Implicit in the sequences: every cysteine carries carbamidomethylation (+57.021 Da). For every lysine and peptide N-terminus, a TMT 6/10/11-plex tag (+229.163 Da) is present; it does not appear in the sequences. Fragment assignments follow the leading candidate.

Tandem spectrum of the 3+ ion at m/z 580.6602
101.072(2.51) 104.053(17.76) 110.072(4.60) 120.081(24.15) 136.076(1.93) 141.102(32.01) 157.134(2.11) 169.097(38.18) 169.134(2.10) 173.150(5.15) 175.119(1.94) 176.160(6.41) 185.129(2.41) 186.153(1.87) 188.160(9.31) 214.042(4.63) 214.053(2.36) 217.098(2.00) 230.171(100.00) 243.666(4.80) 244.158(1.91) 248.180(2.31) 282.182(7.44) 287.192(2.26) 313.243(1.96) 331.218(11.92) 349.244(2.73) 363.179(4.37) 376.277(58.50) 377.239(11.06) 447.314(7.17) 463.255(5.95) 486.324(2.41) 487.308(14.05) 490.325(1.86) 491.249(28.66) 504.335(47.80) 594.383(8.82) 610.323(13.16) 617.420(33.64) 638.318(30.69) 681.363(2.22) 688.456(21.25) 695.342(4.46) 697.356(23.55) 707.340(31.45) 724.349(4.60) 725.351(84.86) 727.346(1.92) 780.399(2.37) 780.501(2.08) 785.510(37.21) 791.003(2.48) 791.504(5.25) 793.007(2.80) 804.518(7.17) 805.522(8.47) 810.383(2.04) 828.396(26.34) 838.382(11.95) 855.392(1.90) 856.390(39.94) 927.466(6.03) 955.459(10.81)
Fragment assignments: 230.171 -> intact tag | 725.351 -> b4 | 376.277 -> y1 | 504.335 -> y2 | 856.390 -> b5 | 169.097 -> int(PA) | 785.510 -> y5 | 617.420 -> y3 | 141.102 -> int(PA-CO) | 707.340 -> b4-H2O | 638.318 -> b3 | 491.249 -> b2 | 828.396 -> a5 | 120.081 -> F immonium | 697.356 -> a4 | 688.456 -> y4 | 104.053 -> M immonium | 487.308 -> y2-NH3 | 610.323 -> a3 | 838.382 -> b5-H2O | 331.218 -> b1 | 955.459 -> b6 | 282.182 -> int(PAL) | 927.466 -> a6 | 463.255 -> a2 | 101.072 -> Q immonium | 185.129 -> int(AL) | 486.324 -> y2-H2O | 157.134 -> int(AL-CO) | 244.158 -> y2-NH3 2+
Possible peptides:
1. TCFSMVPALQK - 0.99
Mods: only the fixed ones; Molecular formula: C72[13C]8H132N16[15N]2O20S2; Mass error: +4.1 ppm; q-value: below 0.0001; Protein's organism: Mus musculus; Precursor neutral mass: 1738.959 Da; Order taken from the database: none

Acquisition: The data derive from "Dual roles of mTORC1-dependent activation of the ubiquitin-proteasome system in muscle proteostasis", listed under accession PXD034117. Sample organism: Mus musculus. Recorded for this sample: material: skeletal muscle. Protein cleavage by trypsin. Spectrometer: Q Exactive HF.